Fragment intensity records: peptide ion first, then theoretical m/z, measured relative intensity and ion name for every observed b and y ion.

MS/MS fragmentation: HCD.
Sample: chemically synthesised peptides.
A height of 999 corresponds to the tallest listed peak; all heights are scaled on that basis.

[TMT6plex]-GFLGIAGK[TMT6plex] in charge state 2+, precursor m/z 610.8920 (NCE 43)
287.192, 729 (b1)
376.276, 490 (y1)
433.297, 609 (y2)
434.260, 939 (b2)
504.334, 749 (y3)
547.344, 420 (b3)
604.366, 999 (b4)
617.418, 170 (y4)
674.440, 480 (y5)
717.450, 400 (b5)
787.524, 180 (y6)
788.487, 230 (b6)
845.508, 90 (b7)
934.592, 70 (y7)

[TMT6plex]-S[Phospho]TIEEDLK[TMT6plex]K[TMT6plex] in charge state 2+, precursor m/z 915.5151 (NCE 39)
376.276, 999 (y1)
397.169, 50 (b1)
481.326, 30 (y4++)
545.847, 40 (y5++)
610.369, 20 (y6++)
666.911, 10 (y7++)
717.434, 20 (y8++)
733.534, 120 (y2)
846.618, 290 (y3)
961.645, 90 (y4)
984.412, 20 (b6)
1090.687, 60 (y5)
1219.730, 60 (y6)
1332.814, 30 (y7)
1433.862, 30 (y8)

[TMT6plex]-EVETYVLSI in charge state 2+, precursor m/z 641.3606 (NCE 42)
132.102, 180 (y1)
219.134, 350 (y2)
359.213, 220 (b1)
458.281, 210 (b2)
587.324, 460 (b3)
688.371, 999 (b4)
824.440, 90 (y7)
851.435, 749 (b5)
923.508, 20 (y8)
950.503, 200 (b6)

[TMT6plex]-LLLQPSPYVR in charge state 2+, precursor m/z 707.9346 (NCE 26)
175.119, 428 (y1)
343.254, 714 (b1)
456.338, 571 (b2)
534.303, 48 (y4)
569.422, 523 (b3)
697.481, 999 (b4)
718.388, 904 (y6)
846.447, 428 (y7)
881.566, 285 (b6)
959.531, 476 (y8)
1072.615, 571 (y9)
1141.682, 95 (b8)
1240.750, 190 (b9)

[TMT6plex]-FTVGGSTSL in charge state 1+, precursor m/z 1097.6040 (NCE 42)
219.134, 30 (y2)
377.239, 999 (b1)
478.286, 699 (b2)
577.355, 120 (b3)
634.376, 130 (b4)
691.398, 90 (b5)
778.430, 40 (b6)

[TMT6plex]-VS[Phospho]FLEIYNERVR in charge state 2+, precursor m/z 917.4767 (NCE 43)
175.119, 749 (y1)
274.187, 480 (y2)
329.239, 999 (b1)
430.288, 320 (y3)
559.331, 80 (y4)
596.328, 80 (y9++)
673.374, 60 (y5)
836.437, 80 (y6)
949.521, 90 (y7)
1191.648, 40 (y9)

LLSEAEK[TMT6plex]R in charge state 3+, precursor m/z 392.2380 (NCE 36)
175.119, 210 (y1)
227.175, 50 (b2)
266.692, 350 (y2++)
331.213, 20 (y3++)
366.732, 240 (y4++)
431.253, 70 (y5++)
474.769, 999 (y6++)
531.311, 390 (y7++)
732.457, 10 (y4)
948.531, 10 (y6)

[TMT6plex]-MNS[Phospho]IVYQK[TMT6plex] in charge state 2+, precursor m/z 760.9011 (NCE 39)
361.211, 659 (b1)
376.276, 999 (y1)
475.254, 450 (b2)
504.334, 539 (y2)
667.398, 769 (y3)
766.466, 400 (y4)
854.404, 40 (b5)
879.550, 180 (y5)

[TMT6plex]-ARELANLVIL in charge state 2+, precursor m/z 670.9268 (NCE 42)
132.102, 20 (y1)
245.186, 70 (y2)
301.207, 10 (b1)
385.740, 50 (b5++)
442.761, 999 (b6++)
457.308, 20 (b2)
499.303, 480 (b7++)
548.837, 120 (b8++)
586.351, 10 (b3)
770.472, 30 (b5)
884.515, 230 (b6)
997.599, 100 (b7)
1096.668, 40 (b8)